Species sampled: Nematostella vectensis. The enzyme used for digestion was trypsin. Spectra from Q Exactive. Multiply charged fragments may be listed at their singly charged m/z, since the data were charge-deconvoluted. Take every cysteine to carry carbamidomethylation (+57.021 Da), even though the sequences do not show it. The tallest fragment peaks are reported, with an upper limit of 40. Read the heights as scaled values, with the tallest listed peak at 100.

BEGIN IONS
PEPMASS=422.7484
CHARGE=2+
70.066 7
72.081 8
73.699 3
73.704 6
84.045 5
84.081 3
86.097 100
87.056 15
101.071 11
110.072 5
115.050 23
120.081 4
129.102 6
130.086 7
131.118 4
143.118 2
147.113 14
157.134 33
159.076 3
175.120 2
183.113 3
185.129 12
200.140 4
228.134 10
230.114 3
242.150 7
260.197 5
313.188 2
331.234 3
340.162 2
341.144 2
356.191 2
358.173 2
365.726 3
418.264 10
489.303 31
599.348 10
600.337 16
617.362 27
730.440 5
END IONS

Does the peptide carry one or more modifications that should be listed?
Yes, the following: carbamylation on the N-terminus.

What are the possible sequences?
[Carbamyl]-ALQASALK
Estimated probability: 85%
Alternative assignments: none found

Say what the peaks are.
imm(L/I): 86.097
internal AL-CO: 157.134
y5: 489.303
y6: 617.362
b1: 115.050
y6-NH3: 600.337
a1: 87.056
y1: 147.113
internal AL: 185.129
imm(Q): 101.071
y6-H2O: 599.348
y4: 418.264
b2: 228.134
internal LQ: 242.150
y1-NH3: 130.086
y1-H2O: 129.102
y2: 260.197
y7: 730.440
imm(Q-NH3): 84.045
a2: 200.140
internal ASA: 230.114
y3: 331.234
y7²⁺: 365.726
imm(K-NH3): 84.081
internal AS: 159.076
internal LQA: 313.188
internal QASA: 358.173
b3: 356.191